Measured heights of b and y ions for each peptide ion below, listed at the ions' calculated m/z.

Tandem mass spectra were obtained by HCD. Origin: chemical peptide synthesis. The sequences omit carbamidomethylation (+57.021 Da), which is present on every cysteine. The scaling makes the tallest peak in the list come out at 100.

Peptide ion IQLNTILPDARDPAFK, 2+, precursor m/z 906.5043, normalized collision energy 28
peak 147.1128 6 <y1>
peak 242.1499 58 <b2>
peak 294.1812 17 <y2>
peak 355.2340 18 <b3>
peak 365.2183 2 <y3>
peak 462.2711 88 <y4>
peak 469.2769 6 <b4>
peak 508.7616 1 <y9 2+>
peak 565.3036 1 <y10 2+>
peak 570.3246 19 <b5>
peak 577.2980 3 <y5>
peak 621.8457 1 <y11 2+>
peak 672.3695 2 <y12 2+>
peak 683.4086 16 <b6>
peak 729.3910 10 <y13 2+>
peak 733.3992 3 <y6>
peak 759.9174 2 <b14 2+>
peak 785.9330 28 <y14 2+>
peak 796.4927 6 <b7>
peak 804.4363 35 <y7>
peak 833.4516 3 <b15 2+>
peak 849.9623 12 <y15 2+>
peak 919.4632 4 <y8>
peak 1008.5724 1 <b9>
peak 1016.5160 100 <y9>
peak 1129.6000 58 <y10>
peak 1235.7107 2 <b11>
peak 1242.6841 20 <y11>
peak 1343.7318 14 <y12>
peak 1350.7375 50 <b12>
peak 1457.7747 16 <y13>
peak 1518.8275 4 <b14>
peak 1570.8588 14 <y14>
peak 1665.8959 3 <b15>

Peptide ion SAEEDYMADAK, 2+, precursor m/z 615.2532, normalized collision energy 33
peak 147.1128 25 <y1>
peak 159.0764 100 <b2>
peak 218.1499 52 <y2>
peak 288.1190 28 <b3>
peak 333.1768 37 <y3>
peak 349.6625 3 <y6 2+>
peak 404.2140 60 <y4>
peak 417.1616 6 <b4>
peak 532.1885 4 <b5>
peak 535.2545 58 <y5>
peak 698.3178 44 <y6>
peak 813.3447 55 <y7>
peak 942.3873 55 <y8>
peak 1071.4299 39 <y9>

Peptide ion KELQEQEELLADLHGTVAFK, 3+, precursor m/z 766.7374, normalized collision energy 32
peak 147.1128 67 <y1>
peak 258.1448 20 <b2>
peak 294.1812 55 <y2>
peak 365.2183 35 <y3>
peak 378.6980 4 <b6 2+>
peak 380.2110 70 <y7 2+>
peak 436.7531 33 <y8 2+>
peak 443.2193 13 <b7 2+>
peak 464.2867 11 <y4>
peak 494.2665 17 <y9 2+>
peak 507.7405 25 <b8 2+>
peak 529.7851 28 <y10 2+>
peak 564.2826 17 <b9 2+>
peak 565.3344 13 <y5>
peak 586.3271 22 <y11 2+>
peak 620.8246 5 <b10 2+>
peak 622.3559 100 <y6>
peak 628.3301 26 <b5>
peak 642.8691 8 <y12 2+>
peak 707.3904 5 <y13 2+>
peak 713.8566 6 <b12 2+>
peak 756.3887 16 <b6>
peak 759.4148 84 <y7>
peak 771.9117 5 <y14 2+>
peak 835.9410 3 <y15 2+>
peak 838.9282 10 <b14 2+>
peak 867.4388 14 <b15 2+>
peak 872.4988 33 <y8>
peak 885.4312 30 <b7>
peak 900.4623 10 <y16 2+>
peak 917.9627 16 <b16 2+>
peak 964.4916 5 <y17 2+>
peak 967.4969 12 <b17 2+>
peak 987.5258 53 <y9>
peak 1003.0154 27 <b18 2+>
peak 1014.4738 76 <b8>
peak 1021.0337 7 <y18 2+>
peak 1058.5629 86 <y10>
peak 1076.5497 6 <b19 2+>
peak 1085.5549 6 <y19 2+>
peak 1127.5579 66 <b9>
peak 1171.6470 37 <y11>
peak 1240.6420 17 <b10>
peak 1284.7311 15 <y12>
peak 1311.6791 7 <b11>
peak 1413.7737 5 <y13>
peak 1426.7061 26 <b12>
peak 1539.7900 13 <b13>
peak 1542.8163 5 <y14>
peak 1799.9174 3 <y16>

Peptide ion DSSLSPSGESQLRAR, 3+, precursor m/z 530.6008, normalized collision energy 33
peak 175.1190 4 <y1>
peak 203.0663 6 <b2>
peak 246.1561 1 <y2>
peak 290.0983 5 <b3>
peak 365.7196 5 <y6 2+>
peak 402.2572 1 <y3>
peak 403.1823 1 <b4>
peak 430.2408 1 <y7 2+>
peak 458.7516 5 <y8 2+>
peak 490.2144 2 <b5>
peak 502.2676 12 <y9 2+>
peak 550.7940 100 <y10 2+>
peak 594.3100 92 <y11 2+>
peak 650.8521 24 <y12 2+>
peak 694.3680 33 <y13 2+>
peak 730.4318 2 <y6>
peak 737.8840 1 <y14 2+>
peak 1003.5280 1 <y9>
peak 1100.5807 1 <y10>

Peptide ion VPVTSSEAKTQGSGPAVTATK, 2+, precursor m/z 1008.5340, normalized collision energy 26
peak 248.1605 12 <y2>
peak 296.1969 9 <b3>
peak 319.1976 16 <y3>
peak 397.2445 9 <b4>
peak 420.2453 100 <y4>
peak 519.3137 12 <y5>
peak 700.3512 30 <b7>
peak 744.4250 42 <y8>
peak 771.3883 41 <b8>
peak 810.4154 13 <y17 2+>
peak 831.4570 11 <y9>
peak 860.9392 45 <y18 2+>
peak 888.4785 55 <y10>
peak 899.4833 53 <b9>
peak 935.4813 33 <b20 2+>
peak 958.9998 64 <y20 2+>
peak 1000.5309 78 <b10>
peak 1016.5371 16 <y11>
peak 1117.5848 83 <y12>
peak 1128.5895 34 <b11>
peak 1245.6797 33 <y13>
peak 1272.6431 15 <b13>
peak 1316.7168 31 <y14>

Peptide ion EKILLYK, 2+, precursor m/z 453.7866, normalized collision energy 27
peak 147.1128 54 <y1>
peak 258.1448 8 <b2>
peak 310.1761 87 <y2>
peak 325.2178 9 <y5 2+>
peak 371.2289 18 <b3>
peak 389.2653 31 <y6 2+>
peak 423.2602 73 <y3>
peak 484.3130 5 <b4>
peak 536.3442 79 <y4>
peak 597.3970 4 <b5>
peak 649.4283 100 <y5>
peak 760.4603 4 <b6>
peak 777.5233 4 <y6>

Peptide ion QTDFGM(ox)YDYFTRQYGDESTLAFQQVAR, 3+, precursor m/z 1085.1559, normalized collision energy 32
peak 175.1190 40 <y1>
peak 230.1135 27 <b2>
peak 246.1561 17 <y2>
peak 345.1405 28 <b3>
peak 345.2245 10 <y3>
peak 473.2831 20 <y4>
peak 601.3416 33 <y5>
peak 748.4100 55 <y6>
peak 819.4471 87 <y7>
peak 932.5312 44 <y8>
peak 934.9661 34 <y16 2+>
peak 985.4899 46 <y17 2+>
peak 1033.5789 28 <y9>
peak 1059.0242 43 <y18 2+>
peak 1120.6110 42 <y10>
peak 1140.5558 100 <y19 2+>
peak 1198.0693 62 <y20 2+>
peak 1249.6536 59 <y11>
peak 1279.6010 64 <y21 2+>
peak 1364.6804 15 <y12>
peak 1381.6294 27 <y23 2+>
peak 1421.7019 40 <y13>
peak 1455.1636 10 <y24 2+>
peak 1584.7653 11 <y14>

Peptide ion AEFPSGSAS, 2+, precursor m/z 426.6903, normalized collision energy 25
peak 106.0499 27 <y1>
peak 201.0870 100 <b2>
peak 348.1554 13 <b3>
peak 505.2253 11 <y6>
peak 652.2937 25 <y7>
peak 747.3308 6 <b8>
peak 781.3363 5 <y8>

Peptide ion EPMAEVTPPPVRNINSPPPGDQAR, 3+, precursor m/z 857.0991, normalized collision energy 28
peak 175.1190 1 <y1>
peak 227.1026 2 <b2>
peak 358.1431 2 <b3>
peak 370.6879 1 <y7 2+>
peak 374.2146 5 <y3>
peak 419.2143 5 <y8 2+>
peak 429.1802 3 <b4>
peak 558.2228 5 <b5>
peak 657.2913 4 <b6>
peak 711.3658 2 <y13 2+>
peak 758.3389 5 <b7>
peak 809.4265 2 <y15 2+>
peak 837.4213 6 <y8>
peak 906.4792 100 <y17 2+>
peak 924.4534 1 <y9>
peak 957.0031 48 <y18 2+>
peak 1006.5372 23 <y19 2+>
peak 1038.4963 3 <y10>
peak 1071.0586 12 <y20 2+>
peak 1106.5771 7 <y21 2+>
peak 1172.0973 3 <y22 2+>

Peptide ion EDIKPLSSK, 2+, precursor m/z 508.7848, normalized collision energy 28
peak 147.1128 14 <y1>
peak 234.1448 13 <y2>
peak 245.0768 26 <b2>
peak 266.1605 1 <y5 2+>
peak 321.1768 10 <y3>
peak 330.2080 5 <y6 2+>
peak 358.1609 8 <b3>
peak 386.7500 66 <y7 2+>
peak 434.2609 2 <y4>
peak 444.2635 19 <y8 2+>
peak 486.2558 1 <b4>
peak 531.3137 100 <y5>
peak 659.4086 28 <y6>
peak 696.3926 2 <b6>
peak 772.4927 14 <y7>
peak 783.4247 2 <b7>
peak 870.4567 6 <b8>
peak 887.5197 2 <y8>

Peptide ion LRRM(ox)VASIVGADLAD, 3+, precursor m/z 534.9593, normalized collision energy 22
peak 134.0448 12 <y1>
peak 205.0819 18 <y2>
peak 318.1660 1 <y3>
peak 472.2789 1 <b8 2+>
peak 521.8131 8 <b9 2+>
peak 550.3239 3 <b10 2+>
peak 585.8424 5 <b11 2+>
peak 643.3559 98 <b12 2+>
peak 699.8979 100 <b13 2+>
peak 735.4165 25 <b14 2+>

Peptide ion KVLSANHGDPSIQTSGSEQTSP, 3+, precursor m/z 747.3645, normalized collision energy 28
peak 116.0706 100 <y1>
peak 203.1026 51 <y2>
peak 461.7407 12 <b9 2+>
peak 510.2671 6 <b10 2+>
peak 553.7831 13 <b11 2+>
peak 610.3251 13 <b12 2+>
peak 674.3544 55 <b13 2+>
peak 724.8782 20 <b14 2+>
peak 750.4257 6 <b7>
peak 768.3943 9 <b15 2+>
peak 796.9050 8 <b16 2+>
peak 840.4210 19 <b17 2+>
peak 893.3847 5 <y9>
peak 904.9423 32 <b18 2+>
peak 922.4741 28 <b9>
peak 968.9716 20 <b19 2+>
peak 1019.4954 12 <b20 2+>
peak 1063.0115 27 <b21 2+>
peak 1219.6429 13 <b12>